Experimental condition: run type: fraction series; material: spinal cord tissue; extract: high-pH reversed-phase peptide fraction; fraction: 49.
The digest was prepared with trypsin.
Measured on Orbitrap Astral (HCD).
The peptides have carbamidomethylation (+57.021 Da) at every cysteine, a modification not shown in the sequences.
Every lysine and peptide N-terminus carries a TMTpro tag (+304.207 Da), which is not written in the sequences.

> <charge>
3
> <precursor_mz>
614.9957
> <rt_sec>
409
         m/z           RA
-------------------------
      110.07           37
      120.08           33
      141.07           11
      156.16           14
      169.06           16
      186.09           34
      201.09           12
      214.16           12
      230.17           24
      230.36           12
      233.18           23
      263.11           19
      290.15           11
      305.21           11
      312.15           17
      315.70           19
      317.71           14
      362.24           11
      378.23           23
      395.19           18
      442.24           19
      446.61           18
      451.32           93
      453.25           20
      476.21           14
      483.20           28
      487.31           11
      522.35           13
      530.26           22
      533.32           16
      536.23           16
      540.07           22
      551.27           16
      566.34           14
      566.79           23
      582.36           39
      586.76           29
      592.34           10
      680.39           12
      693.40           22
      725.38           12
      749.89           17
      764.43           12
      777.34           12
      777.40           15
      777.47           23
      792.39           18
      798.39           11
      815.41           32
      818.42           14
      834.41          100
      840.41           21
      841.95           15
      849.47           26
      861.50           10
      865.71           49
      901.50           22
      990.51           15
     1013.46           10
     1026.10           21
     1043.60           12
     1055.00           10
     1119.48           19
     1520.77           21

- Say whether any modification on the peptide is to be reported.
  The answer is no.

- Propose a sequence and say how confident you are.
    DLDEGINAEMK (confidence 98%)

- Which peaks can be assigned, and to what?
  305.21 → tag ion
451.32 → y1+
533.32 → b2+
582.36 → y2+
693.40 → y3-H2O+
764.43 → y4-H2O+
777.40 → b4+
834.41 → b5+

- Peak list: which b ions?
  b2, b4 and b5.

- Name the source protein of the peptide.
  Cadherin-20 (CDH20, Q9HBT6), residues 300 to 310.